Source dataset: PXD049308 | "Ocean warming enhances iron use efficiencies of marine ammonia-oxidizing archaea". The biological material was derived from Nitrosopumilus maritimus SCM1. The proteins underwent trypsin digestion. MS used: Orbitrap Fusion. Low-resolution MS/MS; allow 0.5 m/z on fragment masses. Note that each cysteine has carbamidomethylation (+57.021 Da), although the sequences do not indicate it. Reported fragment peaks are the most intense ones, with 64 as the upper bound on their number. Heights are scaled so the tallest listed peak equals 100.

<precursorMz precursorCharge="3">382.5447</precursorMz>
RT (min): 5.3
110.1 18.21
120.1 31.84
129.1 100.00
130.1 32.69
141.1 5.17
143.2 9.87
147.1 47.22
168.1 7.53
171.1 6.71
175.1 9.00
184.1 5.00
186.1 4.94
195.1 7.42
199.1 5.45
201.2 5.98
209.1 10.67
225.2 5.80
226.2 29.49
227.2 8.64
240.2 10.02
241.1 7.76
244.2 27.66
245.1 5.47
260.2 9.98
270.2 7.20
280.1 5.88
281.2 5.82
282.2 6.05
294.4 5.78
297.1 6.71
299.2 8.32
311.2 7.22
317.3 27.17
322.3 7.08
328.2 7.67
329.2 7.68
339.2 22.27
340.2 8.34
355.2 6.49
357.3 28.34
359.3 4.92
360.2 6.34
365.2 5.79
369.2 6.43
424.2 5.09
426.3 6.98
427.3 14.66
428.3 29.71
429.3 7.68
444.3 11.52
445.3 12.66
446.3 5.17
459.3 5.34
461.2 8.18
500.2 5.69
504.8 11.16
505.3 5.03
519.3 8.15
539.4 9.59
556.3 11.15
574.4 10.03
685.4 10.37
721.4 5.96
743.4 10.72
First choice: DKISQEQGIK
Certainty: very high, 99%
Theoretical neutral mass: 1144.6088 Da | Precursor mass error: +3.0 ppm | Bond coverage: 8 of 9 | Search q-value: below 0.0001 | Neutral mass: 1144.612 Da | Order not shown by the fragments: D1-K2
Ion assignments:
129.1 y1-H2O
147.1 y1
226.2 b2-H2O
244.2 b2
260.2 y2
299.2 y3-H2O
317.3 y3
329.2 a3
339.2 b3-H2O
357.3 b3
426.3 b4-H2O
427.3 b4-NH3 or y4-H2O
428.3 y4-NH3
429.3 y4-NH3 13C
444.3 b4
445.3 y4
446.3 y4 13C
556.3 y5-H2O
574.4 y5
685.4 y6-NH3